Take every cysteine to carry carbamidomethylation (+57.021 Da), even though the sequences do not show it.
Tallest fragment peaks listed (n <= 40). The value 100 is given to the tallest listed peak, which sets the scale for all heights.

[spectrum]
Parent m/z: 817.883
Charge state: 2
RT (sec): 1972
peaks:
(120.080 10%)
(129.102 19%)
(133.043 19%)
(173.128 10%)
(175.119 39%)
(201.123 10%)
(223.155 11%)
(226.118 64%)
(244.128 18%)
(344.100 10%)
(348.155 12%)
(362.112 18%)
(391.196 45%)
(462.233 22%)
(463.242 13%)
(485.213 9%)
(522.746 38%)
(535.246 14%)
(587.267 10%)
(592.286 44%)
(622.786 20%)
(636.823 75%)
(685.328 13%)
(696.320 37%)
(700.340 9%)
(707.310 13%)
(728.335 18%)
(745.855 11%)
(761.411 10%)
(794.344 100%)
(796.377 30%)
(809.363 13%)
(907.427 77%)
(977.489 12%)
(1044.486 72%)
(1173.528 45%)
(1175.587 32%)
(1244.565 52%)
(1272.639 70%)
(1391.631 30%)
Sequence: [Carbamyl]-TVFAEHISDECKR [very high, 99%]
PTMs: carbamylation on the N-terminus
Elemental formula: C68H107N21O24S
Bond coverage: 11 of 12
Species: Homo sapiens
Fragment matches: {"794.344": "y6", "907.427": "y7", "1044.486": "y8", "226.118": "b2-H2O", "1244.565": "y10", "1173.528": "y9", "391.196": "b3", "592.286": "y4", "175.119": "y1", "522.746": "y8^2+", "696.320": "y11^2+", "1391.631": "y11", "462.233": "b4", "622.786": "y10^2+", "133.043": "immonium C(cam)", "728.335": "b6", "244.128": "b2", "809.363": "parent-NH3^2+", "707.310": "y5", "463.242": "y3", "348.155": "int FAE", "745.855": "y12^2+", "120.080": "immonium F", "173.128": "int IS-CO", "201.123": "int IS", "587.267": "y9^2+", "485.213": "int FAEH", "700.340": "a6"}

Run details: The sample was sourced from Homo sapiens. Conditions of this sample: clinical group: histologically normal; time: fetal; material: testis; extract: basic reversed-phase peptide fractionation; method: basic reversed-phase fractionation, LTQ Orbitrap Elite; fraction: 26. The protease used was trypsin. Method used for fragmentation: HCD.